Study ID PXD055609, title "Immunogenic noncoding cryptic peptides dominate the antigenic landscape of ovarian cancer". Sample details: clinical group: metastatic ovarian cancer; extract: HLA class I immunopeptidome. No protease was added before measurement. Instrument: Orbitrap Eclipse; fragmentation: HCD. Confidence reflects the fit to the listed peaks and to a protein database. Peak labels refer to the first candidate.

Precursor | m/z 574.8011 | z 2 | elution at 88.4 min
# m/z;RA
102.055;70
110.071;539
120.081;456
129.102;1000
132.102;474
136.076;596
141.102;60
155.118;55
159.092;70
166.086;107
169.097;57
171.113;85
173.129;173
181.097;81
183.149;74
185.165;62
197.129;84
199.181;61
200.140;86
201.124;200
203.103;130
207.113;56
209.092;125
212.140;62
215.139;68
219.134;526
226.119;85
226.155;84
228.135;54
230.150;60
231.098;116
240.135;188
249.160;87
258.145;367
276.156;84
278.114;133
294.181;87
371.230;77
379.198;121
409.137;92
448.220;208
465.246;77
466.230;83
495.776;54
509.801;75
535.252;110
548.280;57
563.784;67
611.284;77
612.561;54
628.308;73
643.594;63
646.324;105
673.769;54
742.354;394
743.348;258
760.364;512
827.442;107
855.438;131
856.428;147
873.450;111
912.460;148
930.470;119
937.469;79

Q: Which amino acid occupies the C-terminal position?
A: L/I, that is, leucine or isoleucine.

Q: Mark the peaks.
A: 136.08 (imm(Y)), 219.13 (y2+), 760.36 (b7+), 132.10 (y1+), 742.35 (b7-H2O+), 258.15 (y3-H2O+), 448.22 (internal YNIG), 201.12 (y2-H2O+), 912.46 (b9-H2O+), 856.43 (b8-NH3+), 278.11 (internal YN), 855.44 (b8-H2O+), 209.09 (b2-NH3+), 379.20 (b4-NH3+), 930.47 (b9+), 873.45 (b8+), 646.32 (b6+), 200.14 (internal NI-CO), 226.12 (b2+), 171.11 (internal LG), 276.16 (y3+), 466.23 (b5-NH3+), 465.25 (b5-H2O+), 371.23 (y4-H2O+), 628.31 (b6-H2O+), 228.14 (internal NI)

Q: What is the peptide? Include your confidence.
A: QPLGSYNIGSL, 99%

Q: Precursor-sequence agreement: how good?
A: By calculation the m/z is 574.8009, which means an error of +0.3 ppm.

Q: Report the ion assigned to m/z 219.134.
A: mz=219.134; ion=y2+; description=the last 2 residues (SL), charge 1+

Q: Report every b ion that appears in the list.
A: b2, b6, b7, b8 and b9.

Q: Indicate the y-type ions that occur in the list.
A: y1, y2 and y3.